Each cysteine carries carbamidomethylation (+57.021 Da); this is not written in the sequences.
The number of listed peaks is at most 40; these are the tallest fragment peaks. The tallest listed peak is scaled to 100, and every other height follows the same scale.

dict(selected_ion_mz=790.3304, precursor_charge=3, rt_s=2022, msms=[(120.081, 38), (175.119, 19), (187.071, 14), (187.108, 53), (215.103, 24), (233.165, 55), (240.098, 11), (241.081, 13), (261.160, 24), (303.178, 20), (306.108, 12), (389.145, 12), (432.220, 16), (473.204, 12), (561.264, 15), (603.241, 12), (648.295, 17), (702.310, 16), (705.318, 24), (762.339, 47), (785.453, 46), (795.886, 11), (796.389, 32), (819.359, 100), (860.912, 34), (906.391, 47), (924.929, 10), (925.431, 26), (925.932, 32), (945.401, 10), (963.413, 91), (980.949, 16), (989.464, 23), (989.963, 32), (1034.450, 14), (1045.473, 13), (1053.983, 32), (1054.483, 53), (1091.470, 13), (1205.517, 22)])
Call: DVW(kyn)DTVGEEEGGGAGSGGGSEEGAR [probable]
Chemical formula: C93H141N29O44; Calculated monoisotopic mass: 2367.9687 Da; Mass error: +0.3 ppm; Explained intensity: 54%; Species: Homo sapiens; Observed mass: 2367.969 Da; Residues whose order the peaks leave open: D1-V2, W3-E8, G15-S16, G23-A24
Assigned peaks: y1 175.119, y3 303.178, y4 432.220, y5 561.264, y6 648.295, y7 705.318, y8 762.339, y9 819.359, y11 963.413, y12 1034.450, y13 1091.470, y15 1205.517, b2 215.103, b8 906.391, y11-18 945.401, y11-18^2+ 473.204, b5-18 603.241, b6-18 702.310, a2 187.108, GE internal 187.071, W(kyn)D internal 306.108

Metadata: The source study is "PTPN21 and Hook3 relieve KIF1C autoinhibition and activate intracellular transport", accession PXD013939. Sample from Homo sapiens. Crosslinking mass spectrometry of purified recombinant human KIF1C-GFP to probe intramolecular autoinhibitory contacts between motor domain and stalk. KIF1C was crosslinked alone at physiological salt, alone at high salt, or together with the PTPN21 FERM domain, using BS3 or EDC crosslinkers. Sample conditions: material: purified recombinant KIF1C-GFP; treatment: none (KIF1C alone); salt: 500 mM NaCl. Proteins were proteolysed with trypsin. The instrument was Orbitrap Fusion.